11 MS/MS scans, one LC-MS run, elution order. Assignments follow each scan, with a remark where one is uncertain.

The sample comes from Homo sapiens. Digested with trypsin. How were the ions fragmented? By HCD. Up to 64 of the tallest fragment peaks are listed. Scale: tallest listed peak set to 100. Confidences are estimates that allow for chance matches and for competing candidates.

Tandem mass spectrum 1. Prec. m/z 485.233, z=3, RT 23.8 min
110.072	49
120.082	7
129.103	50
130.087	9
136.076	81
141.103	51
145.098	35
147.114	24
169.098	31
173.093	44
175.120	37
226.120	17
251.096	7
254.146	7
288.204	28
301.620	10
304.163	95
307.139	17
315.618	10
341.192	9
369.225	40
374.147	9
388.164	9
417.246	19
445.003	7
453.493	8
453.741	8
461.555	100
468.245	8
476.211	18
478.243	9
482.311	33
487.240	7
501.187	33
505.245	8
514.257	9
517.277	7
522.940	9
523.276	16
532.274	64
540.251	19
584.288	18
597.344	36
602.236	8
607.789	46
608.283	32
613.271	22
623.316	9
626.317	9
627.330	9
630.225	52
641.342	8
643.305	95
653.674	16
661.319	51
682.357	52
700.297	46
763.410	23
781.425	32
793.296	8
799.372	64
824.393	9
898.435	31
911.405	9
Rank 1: APAGMQVVSHGDER (0.99)
Modifications: none
Fragment assignments:
110.072	49	Imm-H
120.082	7	none
129.103	50	none
130.087	9	none
136.076	81	none
141.103	51	a2
145.098	35	none
147.114	24	none
169.098	31	b2
173.093	44	none
175.120	37	y1
226.120	17	int PAG
251.096	7	none
254.146	7	none
288.204	28	none
301.620	10	none
304.163	95	y2
307.139	17	y5^2+
315.618	10	none
341.192	9	none
369.225	40	none
374.147	9	none
388.164	9	int AGMQ
417.246	19	none
445.003	7	none
453.493	8	none
453.741	8	none
461.555	100	y13^3+
468.245	8	none
476.211	18	y4
478.243	9	none
482.311	33	none
487.240	7	none
501.187	33	none
505.245	8	y9-NH3^2+
514.257	9	none
517.277	7	none
522.940	9	none
523.276	16	none
532.274	64	none
540.251	19	none
584.288	18	int PAGMQV
597.344	36	none
602.236	8	none
607.789	46	y11^2+
608.283	32	none
613.271	22	y5
623.316	9	none
626.317	9	none
627.330	9	none
630.225	52	none
641.342	8	none
643.305	95	y12^2+
653.674	16	none
661.319	51	none
682.357	52	none
700.297	46	y6
763.410	23	none
781.425	32	none
793.296	8	none
799.372	64	y7
824.393	9	b9-NH3
898.435	31	y8
911.405	9	none

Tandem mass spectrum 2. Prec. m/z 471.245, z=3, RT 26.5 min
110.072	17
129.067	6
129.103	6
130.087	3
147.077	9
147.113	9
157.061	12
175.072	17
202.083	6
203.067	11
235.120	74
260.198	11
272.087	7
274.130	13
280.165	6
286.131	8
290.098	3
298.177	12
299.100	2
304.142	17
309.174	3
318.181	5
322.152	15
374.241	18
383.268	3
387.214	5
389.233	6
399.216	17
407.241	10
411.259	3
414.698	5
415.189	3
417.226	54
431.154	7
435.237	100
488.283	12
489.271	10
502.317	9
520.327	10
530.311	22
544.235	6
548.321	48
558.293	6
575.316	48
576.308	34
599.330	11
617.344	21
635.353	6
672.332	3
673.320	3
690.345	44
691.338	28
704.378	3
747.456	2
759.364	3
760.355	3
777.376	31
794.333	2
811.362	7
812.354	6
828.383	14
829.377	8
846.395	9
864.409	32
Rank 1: HPSLISSDSNNLK (0.99)
Modifications: none
Fragment assignments:
110.072	17	Imm-H
129.067	6	none
129.103	6	y1-H2O
130.087	3	y1-NH3
147.077	9	int SS-CO
147.113	9	y1
157.061	12	int SS-H2O
175.072	17	int SS
202.083	6	int SN
203.067	11	int SD
235.120	74	b2
260.198	11	y2
272.087	7	int SSD-H2O
274.130	13	none
280.165	6	int PSL-H2O
286.131	8	none
290.098	3	int SSD
298.177	12	int PSL
299.100	2	none
304.142	17	b3-H2O
309.174	3	b6-H2O^2+
318.181	5	b6^2+
322.152	15	b3
374.241	18	y3
383.268	3	none
387.214	5	none
389.233	6	none
399.216	17	none
407.241	10	a4
411.259	3	int PSLI
414.698	5	none
415.189	3	none
417.226	54	b4-H2O
431.154	7	int DSNN
435.237	100	b4
488.283	12	y4
489.271	10	none
502.317	9	none
520.327	10	a5
530.311	22	b5-H2O
544.235	6	none
548.321	48	b5
558.293	6	y5-NH3
575.316	48	y5
576.308	34	none
599.330	11	none
617.344	21	b6-H2O
635.353	6	b6
672.332	3	y6-H2O
673.320	3	y6-NH3
690.345	44	y6
691.338	28	none
704.378	3	b7-H2O
747.456	2	none
759.364	3	y7-H2O
760.355	3	y7-NH3
777.376	31	y7
794.333	2	none
811.362	7	none
812.354	6	none
828.383	14	none
829.377	8	none
846.395	9	y8-H2O
864.409	32	y8

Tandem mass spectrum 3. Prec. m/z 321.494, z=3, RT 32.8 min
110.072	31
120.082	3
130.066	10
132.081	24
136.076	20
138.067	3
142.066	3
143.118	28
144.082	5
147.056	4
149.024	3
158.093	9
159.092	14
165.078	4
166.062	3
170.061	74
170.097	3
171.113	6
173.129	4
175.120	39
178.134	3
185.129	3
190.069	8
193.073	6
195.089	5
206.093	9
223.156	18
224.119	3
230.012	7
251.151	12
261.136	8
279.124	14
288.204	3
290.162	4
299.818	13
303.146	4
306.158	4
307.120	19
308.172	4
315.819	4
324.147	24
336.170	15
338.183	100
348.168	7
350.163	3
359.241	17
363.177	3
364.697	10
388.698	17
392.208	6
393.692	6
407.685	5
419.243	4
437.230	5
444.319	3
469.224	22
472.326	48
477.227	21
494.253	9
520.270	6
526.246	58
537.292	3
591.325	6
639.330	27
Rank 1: WHLGMYR (0.99)
Modifications: none
Fragment assignments:
110.072	31	Imm-H
120.082	3	none
130.066	10	none
132.081	24	none
136.076	20	Imm-Y
138.067	3	none
142.066	3	none
143.118	28	int LG-CO
144.082	5	none
147.056	4	none
149.024	3	none
158.093	9	y1-NH3
159.092	14	Imm-W
165.078	4	none
166.062	3	none
170.061	74	none
170.097	3	none
171.113	6	int LG
173.129	4	none
175.120	39	y1
178.134	3	none
185.129	3	none
190.069	8	none
193.073	6	none
195.089	5	none
206.093	9	none
223.156	18	int HL-CO
224.119	3	none
230.012	7	none
251.151	12	int HL
261.136	8	none
279.124	14	none
288.204	3	none
290.162	4	none
299.818	13	none
303.146	4	none
306.158	4	none
307.120	19	none
308.172	4	int HLG
315.819	4	p-NH3^3+
324.147	24	b2
336.170	15	none
338.183	100	y2
348.168	7	none
350.163	3	none
359.241	17	none
363.177	3	none
364.697	10	none
388.698	17	y6^2+
392.208	6	none
393.692	6	none
407.685	5	none
419.243	4	none
437.230	5	b3
444.319	3	none
469.224	22	y3
472.326	48	none
477.227	21	none
494.253	9	b4
520.270	6	none
526.246	58	y4
537.292	3	none
591.325	6	none
639.330	27	y5

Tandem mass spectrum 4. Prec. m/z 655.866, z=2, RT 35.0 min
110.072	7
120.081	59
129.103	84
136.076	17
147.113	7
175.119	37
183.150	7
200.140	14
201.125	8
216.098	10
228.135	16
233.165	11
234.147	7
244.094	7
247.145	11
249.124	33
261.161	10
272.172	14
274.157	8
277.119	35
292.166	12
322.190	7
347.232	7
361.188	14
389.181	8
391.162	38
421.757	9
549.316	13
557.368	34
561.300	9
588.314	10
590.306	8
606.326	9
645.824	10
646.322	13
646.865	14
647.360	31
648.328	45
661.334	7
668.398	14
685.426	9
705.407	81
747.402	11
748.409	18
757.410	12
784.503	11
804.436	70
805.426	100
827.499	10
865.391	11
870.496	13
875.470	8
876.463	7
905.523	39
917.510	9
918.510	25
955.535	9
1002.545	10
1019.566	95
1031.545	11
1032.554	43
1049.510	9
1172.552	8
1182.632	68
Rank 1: KYNTVGVNIFR (0.99)
Modifications: none
Fragment assignments:
110.072	7	none
120.081	59	Imm-F
129.103	84	none
136.076	17	Imm-Y
147.113	7	none
175.119	37	y1
183.150	7	none
200.140	14	none
201.125	8	none
216.098	10	none
228.135	16	none
233.165	11	none
234.147	7	none
244.094	7	none
247.145	11	none
249.124	33	none
261.161	10	none
272.172	14	none
274.157	8	b2-H2O
277.119	35	none
292.166	12	b2
322.190	7	y2
347.232	7	none
361.188	14	none
389.181	8	b3-NH3
391.162	38	none
421.757	9	none
549.316	13	y4
557.368	34	none
561.300	9	none
588.314	10	b5-H2O
590.306	8	none
606.326	9	b5
645.824	10	none
646.322	13	b6-NH3
646.865	14	p-H2O^2+
647.360	31	none
648.328	45	none
661.334	7	none
668.398	14	none
685.426	9	none
705.407	81	y6
747.402	11	none
748.409	18	none
757.410	12	none
784.503	11	none
804.436	70	none
805.426	100	none
827.499	10	none
865.391	11	none
870.496	13	none
875.470	8	none
876.463	7	b8
905.523	39	y8
917.510	9	none
918.510	25	none
955.535	9	none
1002.545	10	y9-NH3
1019.566	95	y9
1031.545	11	none
1032.554	43	none
1049.510	9	none
1172.552	8	none
1182.632	68	y10

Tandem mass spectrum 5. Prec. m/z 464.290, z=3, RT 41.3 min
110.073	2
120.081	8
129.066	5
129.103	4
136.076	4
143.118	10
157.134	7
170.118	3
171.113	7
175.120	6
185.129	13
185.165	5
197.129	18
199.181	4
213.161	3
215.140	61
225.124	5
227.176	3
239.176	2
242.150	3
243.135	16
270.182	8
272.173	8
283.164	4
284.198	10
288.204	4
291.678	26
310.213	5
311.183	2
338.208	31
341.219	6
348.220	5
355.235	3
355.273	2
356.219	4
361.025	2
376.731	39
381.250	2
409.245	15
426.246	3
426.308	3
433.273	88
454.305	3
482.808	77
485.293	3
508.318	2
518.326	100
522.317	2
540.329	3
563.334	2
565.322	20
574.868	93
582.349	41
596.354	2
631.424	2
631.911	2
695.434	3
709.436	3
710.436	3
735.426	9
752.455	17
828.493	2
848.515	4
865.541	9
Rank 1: EILAVLGLPGRPR (0.99)
Modifications: none
Fragment assignments:
110.073	2	none
120.081	8	none
129.066	5	none
129.103	4	none
136.076	4	none
143.118	10	int AV-CO
157.134	7	int LA-CO
170.118	3	none
171.113	7	int AV
175.120	6	y1
185.129	13	int LA
185.165	5	int VL-CO
197.129	18	none
199.181	4	int IL-CO
213.161	3	int VL
215.140	61	a2
225.124	5	b2-H2O
227.176	3	int IL
239.176	2	none
242.150	3	none
243.135	16	b2
270.182	8	int VLG
272.173	8	y2
283.164	4	y5-NH3^2+
284.198	10	int LAV
288.204	4	none
291.678	26	y5^2+
310.213	5	none
311.183	2	int PGR
338.208	31	b3-H2O
341.219	6	int AVLG
348.220	5	y6^2+
355.235	3	none
355.273	2	none
356.219	4	b3
361.025	2	none
376.731	39	y7^2+
381.250	2	int LGLP
409.245	15	b4-H2O
426.246	3	none
426.308	3	none
433.273	88	y8^2+
454.305	3	none
482.808	77	y9^2+
485.293	3	y4
508.318	2	b5-H2O
518.326	100	y10^2+
522.317	2	none
540.329	3	none
563.334	2	none
565.322	20	y5-NH3
574.868	93	y11^2+
582.349	41	y5
596.354	2	none
631.424	2	none
631.911	2	none
695.434	3	y6
709.436	3	none
710.436	3	none
735.426	9	y7-NH3
752.455	17	y7
828.493	2	none
848.515	4	y8-NH3
865.541	9	y8

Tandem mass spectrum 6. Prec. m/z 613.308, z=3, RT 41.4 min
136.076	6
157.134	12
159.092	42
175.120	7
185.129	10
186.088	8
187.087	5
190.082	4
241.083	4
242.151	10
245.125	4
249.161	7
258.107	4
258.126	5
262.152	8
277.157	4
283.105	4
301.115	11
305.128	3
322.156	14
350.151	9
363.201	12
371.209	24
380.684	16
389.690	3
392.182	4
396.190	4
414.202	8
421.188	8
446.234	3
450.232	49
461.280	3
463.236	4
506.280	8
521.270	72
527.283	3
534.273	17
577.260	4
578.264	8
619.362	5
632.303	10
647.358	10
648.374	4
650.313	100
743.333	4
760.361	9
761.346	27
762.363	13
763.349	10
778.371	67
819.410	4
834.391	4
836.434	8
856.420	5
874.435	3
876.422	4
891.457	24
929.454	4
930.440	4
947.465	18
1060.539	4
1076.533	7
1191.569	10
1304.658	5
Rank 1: LAWYLDGQLQEASTSR (0.99)
Modifications: none
Fragment assignments:
136.076	6	Imm-Y
157.134	12	a2
159.092	42	Imm-W
175.120	7	y1
185.129	10	b2
186.088	8	int GQ
187.087	5	none
190.082	4	none
241.083	4	none
242.151	10	int QL
245.125	4	y2-NH3
249.161	7	int YL-CO
258.107	4	int QE
258.126	5	int AW
262.152	8	y2
277.157	4	int YL
283.105	4	none
301.115	11	int DGQ
305.128	3	none
322.156	14	int WY-CO
350.151	9	int WY
363.201	12	y3
371.209	24	b3
380.684	16	y7-H2O^2+
389.690	3	y7^2+
392.182	4	int YLD
396.190	4	none
414.202	8	int LDGQ
421.188	8	int AWY
446.234	3	y8^2+
450.232	49	y4
461.280	3	none
463.236	4	int WYL
506.280	8	a4
521.270	72	y5
527.283	3	none
534.273	17	b4
577.260	4	none
578.264	8	int WYLD
619.362	5	a5
632.303	10	y6-H2O
647.358	10	b5
648.374	4	none
650.313	100	y6
743.333	4	none
760.361	9	y7-H2O
761.346	27	y7-NH3
762.363	13	none
763.349	10	none
778.371	67	y7
819.410	4	b7
834.391	4	none
836.434	8	none
856.420	5	none
874.435	3	y8-NH3
876.422	4	none
891.457	24	y8
929.454	4	b8-H2O
930.440	4	b8-NH3
947.465	18	b8
1060.539	4	none
1076.533	7	y10
1191.569	10	y11
1304.658	5	y12

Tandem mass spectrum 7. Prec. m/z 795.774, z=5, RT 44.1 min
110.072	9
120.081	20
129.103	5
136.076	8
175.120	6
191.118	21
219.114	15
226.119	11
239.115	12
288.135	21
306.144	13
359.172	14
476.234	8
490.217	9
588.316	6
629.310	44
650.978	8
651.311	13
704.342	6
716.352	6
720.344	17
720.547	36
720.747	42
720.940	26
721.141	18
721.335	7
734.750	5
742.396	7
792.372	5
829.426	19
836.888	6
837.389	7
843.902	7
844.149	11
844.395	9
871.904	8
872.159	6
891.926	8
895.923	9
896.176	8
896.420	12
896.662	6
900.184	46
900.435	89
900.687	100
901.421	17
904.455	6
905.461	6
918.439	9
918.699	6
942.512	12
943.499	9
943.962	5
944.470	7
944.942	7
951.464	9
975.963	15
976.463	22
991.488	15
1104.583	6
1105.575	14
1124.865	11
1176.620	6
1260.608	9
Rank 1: AFSAPQNSESQAHVSGGGDDSSRPTVWYHETLEWLK isolated at M+1 (0.50)
Fragment assignments:
110.072	9	Imm-H
120.081	20	Imm-F
129.103	5	y1-H2O
136.076	8	Imm-Y
175.120	6	none
191.118	21	a2
219.114	15	b2
226.119	11	none
239.115	12	none
288.135	21	b3-H2O
306.144	13	b3
359.172	14	b4-H2O
476.234	8	none
490.217	9	none
588.316	6	none
629.310	44	none
650.978	8	none
651.311	13	none
704.342	6	none
716.352	6	y17^3+
720.344	17	none
720.547	36	none
720.747	42	none
720.940	26	none
721.141	18	none
721.335	7	none
734.750	5	none
742.396	7	none
792.372	5	none
829.426	19	none
836.888	6	none
837.389	7	none
843.902	7	none
844.149	11	none
844.395	9	none
871.904	8	none
872.159	6	none
891.926	8	none
895.923	9	none
896.176	8	none
896.420	12	none
896.662	6	none
900.184	46	none
900.435	89	none
900.687	100	none
901.421	17	none
904.455	6	none
905.461	6	none
918.439	9	none
918.699	6	none
942.512	12	none
943.499	9	none
943.962	5	none
944.470	7	none
944.942	7	none
951.464	9	none
975.963	15	none
976.463	22	none
991.488	15	none
1104.583	6	none
1105.575	14	none
1124.865	11	y30^3+
1176.620	6	none
1260.608	9	y22^2+

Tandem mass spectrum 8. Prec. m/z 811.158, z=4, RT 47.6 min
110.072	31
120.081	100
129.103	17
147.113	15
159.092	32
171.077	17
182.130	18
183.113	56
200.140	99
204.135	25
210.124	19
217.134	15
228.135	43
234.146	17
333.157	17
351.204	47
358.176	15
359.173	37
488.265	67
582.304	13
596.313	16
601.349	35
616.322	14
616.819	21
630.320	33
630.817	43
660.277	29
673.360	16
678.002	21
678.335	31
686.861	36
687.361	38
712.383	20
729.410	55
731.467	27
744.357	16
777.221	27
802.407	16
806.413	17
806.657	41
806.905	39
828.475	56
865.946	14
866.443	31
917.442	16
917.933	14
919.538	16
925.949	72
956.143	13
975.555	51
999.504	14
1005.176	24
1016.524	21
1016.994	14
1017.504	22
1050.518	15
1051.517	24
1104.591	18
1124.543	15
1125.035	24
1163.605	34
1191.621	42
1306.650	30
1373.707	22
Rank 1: QVFGQTTIHQHIPFNWDSEFVQLHFGK isolated at M+1 (0.90)
Modifications: none
Fragment assignments:
110.072	31	Imm-H
120.081	100	Imm-F
129.103	17	y1-H2O
147.113	15	y1
159.092	32	Imm-W
171.077	17	none
182.130	18	none
183.113	56	none
200.140	99	a2
204.135	25	y2
210.124	19	b2-H2O
217.134	15	none
228.135	43	b2
234.146	17	none
333.157	17	int FGQ
351.204	47	y3
358.176	15	b3-NH3
359.173	37	int PFN
488.265	67	y4
582.304	13	none
596.313	16	y10^2+
601.349	35	y5
616.322	14	none
616.819	21	none
630.320	33	b11-H2O^2+
630.817	43	b11-NH3^2+
660.277	29	int PFNWD
673.360	16	none
678.002	21	none
678.335	31	none
686.861	36	b12-H2O^2+
687.361	38	b12-NH3^2+
712.383	20	y6-NH3
729.410	55	y6
731.467	27	none
744.357	16	none
777.221	27	none
802.407	16	none
806.413	17	p-H2O^4+
806.657	41	p-NH3^4+
806.905	39	p-NH3^4+ 13C
828.475	56	y7
865.946	14	b15-H2O^2+
866.443	31	b15-NH3^2+
917.442	16	y15-NH3^2+
917.933	14	none
919.538	16	none
925.949	72	y15^2+
956.143	13	y24^3+
975.555	51	y8
999.504	14	none
1005.176	24	y25^3+
1016.524	21	none
1016.994	14	b17-NH3^2+
1017.504	22	b17-NH3^2+ 13C
1050.518	15	none
1051.517	24	none
1104.591	18	y9
1124.543	15	b19-H2O^2+
1125.035	24	b19-NH3^2+
1163.605	34	none
1191.621	42	y10
1306.650	30	y11
1373.707	22	b12-NH3

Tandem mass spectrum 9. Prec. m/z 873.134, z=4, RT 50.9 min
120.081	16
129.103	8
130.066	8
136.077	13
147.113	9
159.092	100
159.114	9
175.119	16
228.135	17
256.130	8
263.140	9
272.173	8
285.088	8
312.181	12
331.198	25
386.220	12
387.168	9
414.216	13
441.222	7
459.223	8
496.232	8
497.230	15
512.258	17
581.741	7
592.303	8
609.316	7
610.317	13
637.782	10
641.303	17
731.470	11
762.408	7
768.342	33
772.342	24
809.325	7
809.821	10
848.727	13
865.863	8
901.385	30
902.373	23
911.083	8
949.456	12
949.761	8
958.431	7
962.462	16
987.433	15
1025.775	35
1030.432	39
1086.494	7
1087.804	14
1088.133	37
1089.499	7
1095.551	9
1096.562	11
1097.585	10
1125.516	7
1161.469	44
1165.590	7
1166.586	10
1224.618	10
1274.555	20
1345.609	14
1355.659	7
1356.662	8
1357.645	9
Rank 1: GGLWDDDDAPRPSQFEEDLALMEEMEAEHR isolated at M+1 (0.90)
Modifications: none
Fragment assignments:
120.081	16	Imm-F
129.103	8	none
130.066	8	none
136.077	13	none
147.113	9	none
159.092	100	Imm-W
159.114	9	none
175.119	16	y1
228.135	17	b3
256.130	8	none
263.140	9	none
272.173	8	none
285.088	8	none
312.181	12	y2
331.198	25	none
386.220	12	a4
387.168	9	none
414.216	13	b4
441.222	7	y3
459.223	8	none
496.232	8	none
497.230	15	none
512.258	17	y4
581.741	7	none
592.303	8	none
609.316	7	none
610.317	13	none
637.782	10	y10^2+
641.303	17	y5
731.470	11	none
762.408	7	none
768.342	33	none
772.342	24	y6
809.325	7	none
809.821	10	none
848.727	13	y21^3+
865.863	8	none
901.385	30	y7
902.373	23	none
911.083	8	none
949.456	12	none
949.761	8	none
958.431	7	none
962.462	16	none
987.433	15	y25^3+
1025.775	35	y26^3+
1030.432	39	y8
1086.494	7	none
1087.804	14	y27^3+
1088.133	37	y27^3+ 13C
1089.499	7	none
1095.551	9	none
1096.562	11	none
1097.585	10	none
1125.516	7	none
1161.469	44	y9
1165.590	7	none
1166.586	10	none
1224.618	10	none
1274.555	20	y10
1345.609	14	y11
1355.659	7	none
1356.662	8	none
1357.645	9	none

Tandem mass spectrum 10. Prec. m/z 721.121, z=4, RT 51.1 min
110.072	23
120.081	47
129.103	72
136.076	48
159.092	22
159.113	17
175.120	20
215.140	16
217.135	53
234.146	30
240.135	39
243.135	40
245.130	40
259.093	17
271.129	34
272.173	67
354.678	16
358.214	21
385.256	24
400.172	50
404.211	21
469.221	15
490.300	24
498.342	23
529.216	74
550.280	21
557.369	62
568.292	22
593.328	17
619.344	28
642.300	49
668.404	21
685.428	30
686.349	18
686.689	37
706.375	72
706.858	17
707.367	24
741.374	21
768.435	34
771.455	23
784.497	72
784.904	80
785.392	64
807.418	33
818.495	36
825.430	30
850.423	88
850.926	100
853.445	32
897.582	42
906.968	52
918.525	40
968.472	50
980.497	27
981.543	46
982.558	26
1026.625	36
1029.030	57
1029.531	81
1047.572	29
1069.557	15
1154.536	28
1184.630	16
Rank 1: EKPFHSVPFLMGVNNHEFSWLIPR (0.99)
Modifications: none
Fragment assignments:
110.072	23	Imm-H
120.081	47	Imm-F
129.103	72	none
136.076	48	none
159.092	22	Imm-W
159.113	17	none
175.120	20	y1
215.140	16	none
217.135	53	none
234.146	30	none
240.135	39	b2-H2O
243.135	40	none
245.130	40	none
259.093	17	none
271.129	34	none
272.173	67	y2
354.678	16	b6-H2O^2+
358.214	21	int PFL
385.256	24	y3
400.172	50	none
404.211	21	b7-H2O^2+
469.221	15	int PFHS
490.300	24	none
498.342	23	y4
529.216	74	none
550.280	21	none
557.369	62	none
568.292	22	int PFHSV
593.328	17	none
619.344	28	none
642.300	49	none
668.404	21	none
685.428	30	none
686.349	18	y17^3+
686.689	37	y17^3+ 13C
706.375	72	none
706.858	17	y11^2+
707.367	24	none
741.374	21	none
768.435	34	none
771.455	23	y6
784.497	72	none
784.904	80	y13^2+
785.392	64	none
807.418	33	b7-H2O
818.495	36	none
825.430	30	b7
850.423	88	y14^2+
850.926	100	y14^2+ 13C
853.445	32	none
897.582	42	none
906.968	52	y15^2+
918.525	40	y7
968.472	50	none
980.497	27	y16^2+
981.543	46	none
982.558	26	none
1026.625	36	none
1029.030	57	y17^2+
1029.531	81	y17^2+ 13C
1047.572	29	y8
1069.557	15	b9
1154.536	28	none
1184.630	16	y9

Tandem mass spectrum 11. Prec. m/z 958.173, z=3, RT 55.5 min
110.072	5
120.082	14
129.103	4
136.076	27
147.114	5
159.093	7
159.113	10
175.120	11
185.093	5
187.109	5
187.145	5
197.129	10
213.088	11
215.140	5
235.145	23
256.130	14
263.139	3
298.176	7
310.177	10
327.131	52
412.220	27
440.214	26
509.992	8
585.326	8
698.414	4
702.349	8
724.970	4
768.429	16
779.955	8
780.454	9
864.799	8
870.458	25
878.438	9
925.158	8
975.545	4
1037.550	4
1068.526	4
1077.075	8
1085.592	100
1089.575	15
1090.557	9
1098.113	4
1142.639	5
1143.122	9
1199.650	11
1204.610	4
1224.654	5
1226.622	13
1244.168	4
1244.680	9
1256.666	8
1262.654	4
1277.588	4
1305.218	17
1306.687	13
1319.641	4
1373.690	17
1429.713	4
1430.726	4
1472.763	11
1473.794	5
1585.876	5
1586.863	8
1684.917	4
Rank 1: VYPDNLPTTSVVIVFHNEAWSTLLR isolated at M+1 (0.90)
Modifications: none
Fragment assignments:
110.072	5	Imm-H
120.082	14	Imm-F
129.103	4	none
136.076	27	Imm-Y
147.114	5	none
159.093	7	Imm-W
159.113	10	none
175.120	11	y1
185.093	5	none
187.109	5	none
187.145	5	none
197.129	10	none
213.088	11	none
215.140	5	none
235.145	23	a2
256.130	14	none
263.139	3	b2
298.176	7	none
310.177	10	none
327.131	52	int PDN
412.220	27	none
440.214	26	int PDNL
509.992	8	none
585.326	8	int PTTSVV
698.414	4	none
702.349	8	b6
724.970	4	none
768.429	16	none
779.955	8	none
780.454	9	none
864.799	8	none
870.458	25	none
878.438	9	none
925.158	8	none
975.545	4	y8
1037.550	4	none
1068.526	4	none
1077.075	8	y19-NH3^2+
1085.592	100	y19^2+
1089.575	15	y9
1090.557	9	none
1098.113	4	none
1142.639	5	none
1143.122	9	none
1199.650	11	none
1204.610	4	none
1224.654	5	none
1226.622	13	y10
1244.168	4	none
1244.680	9	none
1256.666	8	y22^2+
1262.654	4	none
1277.588	4	none
1305.218	17	none
1306.687	13	none
1319.641	4	none
1373.690	17	y11
1429.713	4	none
1430.726	4	none
1472.763	11	y12
1473.794	5	none
1585.876	5	y13
1586.863	8	none
1684.917	4	y14